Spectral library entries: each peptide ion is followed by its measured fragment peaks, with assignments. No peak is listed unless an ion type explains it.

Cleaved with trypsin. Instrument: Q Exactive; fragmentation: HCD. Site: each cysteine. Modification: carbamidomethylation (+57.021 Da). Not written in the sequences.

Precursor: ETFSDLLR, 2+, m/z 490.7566
(74.061,4) imm(T); (84.045,6) imm(E-H2O); (86.097,33) imm(L/I); (102.055,9) a1; (112.087,1) imm(R-NH3); (120.081,100) imm(F); (158.092,2) y1-NH3; (175.119,20) y1
(199.180,2) int. LL-CO; (201.123,2) int. DL-CO; (203.102,8) a2; (207.112,7) int. FS-CO; (213.087,9) b2-H2O; (217.097,1) int. FS-H2O; (221.128,6) int. TF-CO; (227.175,1) int. LL
(229.117,1) int. DL; (231.097,4) b2; (235.107,4) int. FS; (249.123,1) int. TF; (271.176,3) y2-NH3; (288.202,7) y2; (316.149,2) int. SDL; (332.124,2) int. FSD-H2O
(350.134,2) int. FSD; (360.155,2) b3-H2O; (375.710,1) y6(2+); (401.286,15) y3; (516.313,13) y4; (585.334,2) y5-H2O; (603.345,27) y5; (732.402,1) y6-H2O
(750.413,14) y6
Reliability: confident

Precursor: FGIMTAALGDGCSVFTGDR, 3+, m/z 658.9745
(143.118,4) int. GI-CO; (157.133,6) int. AL-CO; (158.092,4) y1-NH3; (171.113,4) int. GI; (173.056,6) int. GD; (173.092,5) int. TA; (175.119,29) y1; (185.128,4) int. AL
(205.097,7) b2; (215.085,3) int. MT-H2O; (218.059,3) int. GC; (221.128,4) int. FT-CO; (230.077,4) int. GDG; (233.095,2) int. MT; (244.129,8) int. TAA; (249.123,4) int. FT
(273.119,3) y2-NH3; (286.121,5) int. MTA-H2O; (286.139,4) int. LGD; (304.132,3) int. MTA; (318.181,15) b3; (330.141,5) y3-NH3; (343.161,3) int. LGDG; (347.167,22) y3
(375.169,4) int. MTAA; (430.206,3) y4-H2O; (431.187,5) y4-NH3; (448.214,40) y4; (577.273,5) y5-H2O; (578.254,5) y5-NH3; (595.283,100) y5; (603.295,4) b6-H2O
(621.304,6) b6; (674.332,8) b7-H2O; (692.342,9) b7; (694.350,23) y6; (781.382,43) y7; (787.415,4) b8-H2O; (805.428,4) b8; (941.412,8) y8
(998.435,13) y9; (1113.464,4) y10; (1152.468,3) y11-H2O; (1170.483,14) y11
Reliability: confident

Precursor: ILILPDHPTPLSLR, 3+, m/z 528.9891
(110.072,31) imm(H); (171.113,3) int. PT-CO; (175.119,8) y1; (183.149,3) int. LP-CO; (199.107,3) int. PT; (199.180,100) a2; (211.144,2) int. LP; (213.087,4) int. PD
(225.098,3) int. DH-CO; (227.175,65) b2; (235.119,6) int. HP; (253.093,7) int. DH; (293.189,3) y5(2+); (326.171,2) int. LPD; (340.259,6) b3; (350.145,29) int. PDH
(358.208,1) y3-NH3; (375.235,2) y3; (392.240,3) y7(2+); (451.764,8) y8-H2O(2+); (460.769,25) y8(2+); (463.230,7) int. LPDH; (518.283,4) y9(2+); (548.247,2) int. PDHPT
(557.804,17) y10-H2O(2+); (566.809,51) y10(2+); (568.350,2) y5-NH3; (585.371,16) y5; (614.347,3) y11-H2O(2+); (623.351,24) y11(2+); (668.409,2) y6-H2O; (679.892,8) y12(2+)
(686.419,7) y6; (736.434,3) y13(2+); (765.461,5) y7-H2O; (783.471,97) y7; (920.530,16) y8; (1035.557,5) y9; (1132.610,18) y10
Reliability: confident

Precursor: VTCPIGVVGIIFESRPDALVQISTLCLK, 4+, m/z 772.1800
(213.087,8) int. PD; (215.139,9) int. TL; (228.134,17) int. VQ; (246.127,8) int. LC-CO; (260.197,14) y2; (268.165,18) int. PIG; (274.122,9) int. LC; (284.124,8) int. PDA
(343.143,43) b3-H2O; (361.154,12) b3; (367.234,23) int. PIGV; (371.174,17) int. CPI; (420.227,39) y3; (466.303,16) int. PIGVV; (472.766,14) y8-H2O(2+); (533.312,21) y4
(571.291,8) b5; (610.303,7) b6-H2O; (628.312,17) b6; (634.360,23) y5; (721.391,100) y6; (727.381,25) b7; (826.448,8) b8; (834.475,58) y7
(850.972,11) y15(2+); (883.469,24) b9; (915.495,7) y16(2+); (915.995,9) y16(2+) M+1; (945.508,17) y8-NH3; (962.533,41) y8; (989.028,23) y17(2+); (989.529,32) y17(2+) M+1
(996.562,12) b10; (1045.573,15) y18(2+); (1046.071,25) y18(2+) M+1; (1130.620,11) y20(2+)
Reliability: confident